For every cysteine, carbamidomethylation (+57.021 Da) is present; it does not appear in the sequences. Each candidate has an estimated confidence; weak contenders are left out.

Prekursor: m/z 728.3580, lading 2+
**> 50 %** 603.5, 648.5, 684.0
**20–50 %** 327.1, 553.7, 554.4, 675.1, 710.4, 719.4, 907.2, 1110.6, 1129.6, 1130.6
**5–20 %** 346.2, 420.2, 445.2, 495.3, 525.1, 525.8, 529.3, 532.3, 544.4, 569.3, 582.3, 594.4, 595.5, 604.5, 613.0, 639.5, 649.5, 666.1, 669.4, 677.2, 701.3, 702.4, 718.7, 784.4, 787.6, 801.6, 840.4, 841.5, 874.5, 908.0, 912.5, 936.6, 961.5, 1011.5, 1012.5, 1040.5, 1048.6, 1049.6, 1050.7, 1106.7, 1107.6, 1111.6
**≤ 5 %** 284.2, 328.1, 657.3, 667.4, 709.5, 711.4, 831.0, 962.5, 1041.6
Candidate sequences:
- SAPAPASSN(+0.98)GAVVNAAA	high
Share of listed intensity explained: 32%
Protein: acetyl-CoA carboxytransferase (CHLRE_12g519100v5, A8J646)
Protein's organism: Chlamydomonas reinhardtii
Precursor neutral mass: 1454.701 Da
Order not shown by the fragments: S1-A4, P5-A6, N14-A17
Assigned peaks: y4 = 346.2, y5 = 445.2, y6 = 544.4, y9 = 787.6, y10 = 874.5, y11 = 961.5, y13 = 1129.6, b4 = 327.1, b6 = 495.3, b7 = 582.3, b8 = 669.4, b9 = 784.4, b10 = 841.5, b11 = 912.5, b12 = 1011.5, b13 = 1110.6, a7 = 554.4, p-18^2 = 719.4, y11 M+1 = 962.5, b12 M+1 = 1012.5, y13 M+1 = 1130.6

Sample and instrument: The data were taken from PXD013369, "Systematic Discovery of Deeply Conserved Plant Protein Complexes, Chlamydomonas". The specimen is from Chlamydomonas reinhardtii. Sample details: run type: fraction series; strain: UTEX 2337 (cell wall-less); material: whole cells; extract: nuclear extract (CelLytic PN kit); method: size exclusion fractionation (BioSep-SEC-s4000), Orbitrap Fusion; fraction: 27. enzyme=trypsin. Fragments were measured at unit resolution, so match them within 0.5 m/z.